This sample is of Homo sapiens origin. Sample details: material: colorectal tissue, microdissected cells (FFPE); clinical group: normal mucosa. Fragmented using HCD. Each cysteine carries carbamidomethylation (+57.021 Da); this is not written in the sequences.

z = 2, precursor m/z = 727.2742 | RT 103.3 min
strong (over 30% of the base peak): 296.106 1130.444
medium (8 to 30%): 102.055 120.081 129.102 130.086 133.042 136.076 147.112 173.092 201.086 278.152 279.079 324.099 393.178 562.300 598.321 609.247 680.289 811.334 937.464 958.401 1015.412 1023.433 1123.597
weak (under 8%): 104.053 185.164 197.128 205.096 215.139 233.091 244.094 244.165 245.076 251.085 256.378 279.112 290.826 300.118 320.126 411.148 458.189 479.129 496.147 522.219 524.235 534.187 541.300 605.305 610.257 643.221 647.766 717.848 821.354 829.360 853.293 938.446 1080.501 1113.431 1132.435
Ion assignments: y_1 +K 147.112; y_2 +M 278.152; y_3 +D 393.178; y_4 +E 522.219; y_5 +S 609.247; y_6 +A 680.289; y_7 +M 811.334; y_8 +F 958.401; y_9 +G 1015.412; y_10 +D 1130.444; b_2 +CY 324.099; b_4 +DG 496.147; b_5 +F 643.221; y_1-H2O 129.102; y_1-NH3 130.086; y_10-NH3 1113.431; a_1 133.042; a_2 296.106; GF internal 205.096; ED internal 245.076; imm(E) 102.055; imm(M) 104.053; imm(F) 120.081; imm(Y) 136.076
Putative peptide: CYDGFMASEDMK [confident]
Theoretical neutral mass: 1452.5360 Da
Error: -1.5 ppm
Share of listed intensity explained: 63%
Bond coverage: 10 of 11
From protein: Fibrillin-1 (FBN1, P35555)
Position in protein: 1265-1276
Precursor neutral mass: 1452.534 Da